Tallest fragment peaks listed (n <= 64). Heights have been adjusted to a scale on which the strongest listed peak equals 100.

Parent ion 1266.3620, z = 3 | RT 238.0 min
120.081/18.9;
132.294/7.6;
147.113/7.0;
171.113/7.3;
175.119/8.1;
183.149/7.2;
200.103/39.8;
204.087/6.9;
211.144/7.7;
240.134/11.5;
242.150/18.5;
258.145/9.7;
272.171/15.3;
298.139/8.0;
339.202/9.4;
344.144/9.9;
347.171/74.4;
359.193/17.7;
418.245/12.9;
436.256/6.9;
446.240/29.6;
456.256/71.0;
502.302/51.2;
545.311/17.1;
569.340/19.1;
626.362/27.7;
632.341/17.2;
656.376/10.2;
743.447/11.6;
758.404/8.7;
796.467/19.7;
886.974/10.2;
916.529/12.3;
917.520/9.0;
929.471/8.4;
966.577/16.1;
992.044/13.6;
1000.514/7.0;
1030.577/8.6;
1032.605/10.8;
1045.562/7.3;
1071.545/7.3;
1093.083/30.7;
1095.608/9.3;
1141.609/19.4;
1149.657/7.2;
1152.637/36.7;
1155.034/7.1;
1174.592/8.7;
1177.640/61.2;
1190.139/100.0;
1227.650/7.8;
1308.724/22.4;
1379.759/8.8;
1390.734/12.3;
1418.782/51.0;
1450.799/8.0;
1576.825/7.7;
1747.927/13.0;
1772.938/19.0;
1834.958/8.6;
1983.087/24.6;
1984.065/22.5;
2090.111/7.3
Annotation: 175.119 = y1 +R, 272.171 = y2 +P, 456.256 = y4 +PS, 569.340 = y5 +L, 626.362 = y6 +G, 796.467 = y8 +GL, 966.577 = y10 +GL, 1095.608 = y11 +E, 1152.637 = y12 +G, 1308.724 = y14 +GV, 1379.759 = y15 +A, 1450.799 = y16 +A, 1747.927 = y19 +PAE, 1834.958 = y20 +S, 1093.083 = y24^2, 1141.609 = y25^2 +P, 1190.139 = y26^2 +P, 242.150 = b2 +LQ, 339.202 = b3 +P, 436.256 = b4 +P, 743.447 = b7 +PPL, 1418.782 = b14, 418.245 = b4-H2O, 171.113 = int GL, 183.149 = int PL-CO, 200.103 = int AAG, 211.144 = int PL, 298.139 = int PAE, 446.240 = int PPPPG, 502.302 = int PPPPL, 545.311 = int PPPPGV, 120.081 = immonium F
Best match: LQPPPPLPFGLGGFPPPPGVSPAEAAGVGEGLGLGLPSPR - 90%
PTMs: none
Theoretical neutral mass: 3796.0352 Da
Mass error: +7.6 ppm
Matched intensity: 61%
Cleavages seen: 21 of 39
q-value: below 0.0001
Taxon: Homo sapiens
Measured neutral mass: 3796.064 Da
Order taken from the database: L1-Q2, P5-L7, P8-F14, P17-V20, P22-E24, G27-V28, G31-L32, G33-L34, P37-S38

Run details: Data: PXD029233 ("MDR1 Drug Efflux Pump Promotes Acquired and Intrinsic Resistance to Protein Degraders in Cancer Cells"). The sample originates from Homo sapiens. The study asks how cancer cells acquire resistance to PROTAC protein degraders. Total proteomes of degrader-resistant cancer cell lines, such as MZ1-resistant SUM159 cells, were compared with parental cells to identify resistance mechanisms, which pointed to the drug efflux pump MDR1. Experimental condition: strain: SUM159; material: cancer cells; resistance: MZ1-resistant; extract: total proteome. Digestion protease: trypsin. How were the ions fragmented? By HCD.